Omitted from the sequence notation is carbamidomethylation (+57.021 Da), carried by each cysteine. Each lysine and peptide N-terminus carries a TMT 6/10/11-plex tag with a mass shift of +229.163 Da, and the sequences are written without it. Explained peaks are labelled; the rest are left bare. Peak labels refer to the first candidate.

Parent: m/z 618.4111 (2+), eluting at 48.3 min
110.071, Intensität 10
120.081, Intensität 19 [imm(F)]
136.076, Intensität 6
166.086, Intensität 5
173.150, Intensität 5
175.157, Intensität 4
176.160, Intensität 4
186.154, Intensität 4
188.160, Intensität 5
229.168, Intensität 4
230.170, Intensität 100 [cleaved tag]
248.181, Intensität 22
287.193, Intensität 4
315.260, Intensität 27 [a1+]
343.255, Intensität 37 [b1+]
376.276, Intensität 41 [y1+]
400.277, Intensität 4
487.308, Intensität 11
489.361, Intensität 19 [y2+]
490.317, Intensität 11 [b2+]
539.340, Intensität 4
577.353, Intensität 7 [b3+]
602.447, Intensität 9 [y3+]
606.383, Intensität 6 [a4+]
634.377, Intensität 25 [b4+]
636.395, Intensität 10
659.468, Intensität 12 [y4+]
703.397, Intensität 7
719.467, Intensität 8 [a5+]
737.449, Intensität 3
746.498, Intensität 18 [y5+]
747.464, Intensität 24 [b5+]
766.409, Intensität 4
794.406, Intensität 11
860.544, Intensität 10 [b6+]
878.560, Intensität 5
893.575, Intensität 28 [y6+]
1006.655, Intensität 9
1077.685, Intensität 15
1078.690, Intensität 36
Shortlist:
1. LFSGILK (confidence 0.70)
2. IFSGLLK (confidence 0.30)
The I/L forms fit the peaks equally well.
Precursor neutral mass: 1234.808 Da

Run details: Sampled organism(s): Homo sapiens. Conditions of this sample: run type: fraction series; material: synovial tissue; mixed groups: rheumatoid arthritis pools and osteoarthritis pools; extract: high pH reversed-phase peptide fraction. Digested with trypsin. MS/MS on Q Exactive, fragmentation by HCD.